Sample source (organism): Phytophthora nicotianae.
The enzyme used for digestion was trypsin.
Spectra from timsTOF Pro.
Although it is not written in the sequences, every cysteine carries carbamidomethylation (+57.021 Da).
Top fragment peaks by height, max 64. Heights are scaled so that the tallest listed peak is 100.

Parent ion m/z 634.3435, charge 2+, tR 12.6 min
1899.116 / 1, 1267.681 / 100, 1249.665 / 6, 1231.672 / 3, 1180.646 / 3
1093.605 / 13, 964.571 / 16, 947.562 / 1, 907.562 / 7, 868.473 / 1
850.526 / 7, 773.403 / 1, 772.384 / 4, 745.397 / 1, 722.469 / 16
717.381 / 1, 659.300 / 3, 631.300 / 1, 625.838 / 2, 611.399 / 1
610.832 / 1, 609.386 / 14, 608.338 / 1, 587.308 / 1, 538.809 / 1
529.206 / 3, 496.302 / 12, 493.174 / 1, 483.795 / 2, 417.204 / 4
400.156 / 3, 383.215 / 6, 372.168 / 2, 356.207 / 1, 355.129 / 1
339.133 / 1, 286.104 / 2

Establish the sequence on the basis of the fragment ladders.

The precursor ion at m/z 634.3435 carries charge 2+, so its neutral mass is 1266.672 Da.

y ions in order from the C-terminus, measured from water plus a proton (19.018):
y(n) 383.215: +364.197 = unidentified residues
y(n) 496.302: +113.087 = L/I
y(n) 609.386: +113.084 = L/I
y(n) 722.469: +113.083 = L/I
y(n) 850.526: +128.057 = Q
y(n) 964.571: +114.045 = tentatively N, or G + G
y(n) 1093.605: +129.034 = E
y(n) 1180.646: +87.041 = S
End of the y ladder to MH+: 87.03 = S

b-ion series, N-terminus onward, starting at 1.007 (a proton):
b(n) 659.300: +658.293 = unidentified residues
b(n) 772.384: +113.084 = L/I

Result: SSE[114.045 Da]QLLL[364.197 Da], incomplete where a mass is shown. I and L are not distinguished.

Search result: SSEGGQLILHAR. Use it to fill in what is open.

114.045 = GG (calculated 114.043)
364.197 = HAR (calculated 364.197)
Calculated mass 1266.668 Da; observed 1266.672 Da.

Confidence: 99%
Peak annotations: {"286.104": "b3-18", "383.215": "y3", "496.302": "y4", "609.386": "y5", "625.838": "p-17^2", "659.300": "b7", "722.469": "y6", "772.384": "b8", "850.526": "y7", "964.571": "y9", "1093.605": "y10", "1180.646": "y11", "1267.681": "p"}